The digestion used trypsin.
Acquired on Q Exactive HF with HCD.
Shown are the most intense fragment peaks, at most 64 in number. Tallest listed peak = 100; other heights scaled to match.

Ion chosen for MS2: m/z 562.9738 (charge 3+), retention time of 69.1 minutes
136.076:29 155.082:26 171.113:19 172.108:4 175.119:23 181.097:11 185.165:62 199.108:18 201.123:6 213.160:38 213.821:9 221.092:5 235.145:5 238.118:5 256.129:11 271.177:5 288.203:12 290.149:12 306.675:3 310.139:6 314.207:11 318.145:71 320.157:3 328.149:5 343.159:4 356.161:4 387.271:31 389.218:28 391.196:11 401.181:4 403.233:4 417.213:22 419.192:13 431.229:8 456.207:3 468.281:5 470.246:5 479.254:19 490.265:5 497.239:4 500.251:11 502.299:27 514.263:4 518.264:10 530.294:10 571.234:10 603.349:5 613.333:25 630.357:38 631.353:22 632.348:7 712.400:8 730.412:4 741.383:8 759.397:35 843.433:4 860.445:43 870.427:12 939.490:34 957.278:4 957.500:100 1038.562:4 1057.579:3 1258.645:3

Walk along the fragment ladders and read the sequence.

Neutral mass 1685.900 Da (precursor m/z 562.9738, 3+).

Reading the y ions from the C-terminus, with water plus a proton (19.018) as the start:
y1 175.119: +156.101 = R
y2 288.203: +113.084 = L/I
y3 387.271: +99.068 = V
y4 502.299: +115.028 = D
y5 630.357: +128.058 = Q
y6 759.397: +129.040 = E
y7 860.445: +101.048 = T
y8 957.500: +97.055 = P
From the last y ion up to MH+: 729.41 = an unresolved gap

b ions read from the N-terminal end; the starting point is a proton (1.007):
b2 213.160: +212.153 = a gap that fits L/I + V (order open)
b3 314.207: +101.047 = T
b5 468.281: +154.074 = a gap that fits G + P (order open)
b7 730.412: +262.131 = a gap that fits V + Y (order open)

Reading, N- to C-terminus: [212.153]T[154.074][262.131]PTEQDVLR (unresolved stretches are given as masses). Any L could be I.

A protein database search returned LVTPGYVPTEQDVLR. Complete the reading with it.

212.153 = LV (calculated 212.152)
154.074 = PG (calculated 154.074)
262.131 = YV (calculated 262.132)
Whole peptide: calculated 1685.899 Da, measured 1685.900.

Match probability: 99%
Peak assignments:
  175.119 y1 +R
  288.203 y2 +L
  387.271 y3 +V
  502.299 y4 +D
  630.357 y5 +Q
  759.397 y6 +E
  860.445 y7 +T
  957.500 y8 +P
  479.254 y8^2
  213.160 b2 +LV
  314.207 b3 +T
  468.281 b5 +PG
  730.412 b7 +YV
  271.177 y2-17
  306.675 y5-18^2
  741.383 y6-18
  939.490 y8-18
  470.246 y8-18^2
  1038.562 y9-18
  1258.645 y11-18
  613.333 b6-18
  712.400 b7-18
  185.165 a2
  155.082 PG internal
  171.113 TP-28 internal
  181.097 TP-18 internal
  199.108 TP internal
  201.123 VT internal
  221.092 GY internal
  238.118 TPG-18 internal
  256.129 TPG internal
  310.139 PTE-18 internal
  318.145 PGY internal
  328.149 PTE internal
  343.159 QDV internal
  417.213 PGYV internal
  419.192 TPGY internal
  456.207 PTEQ internal
  514.263 PGYVP internal
  571.234 PTEQD internal
  136.076 imm Y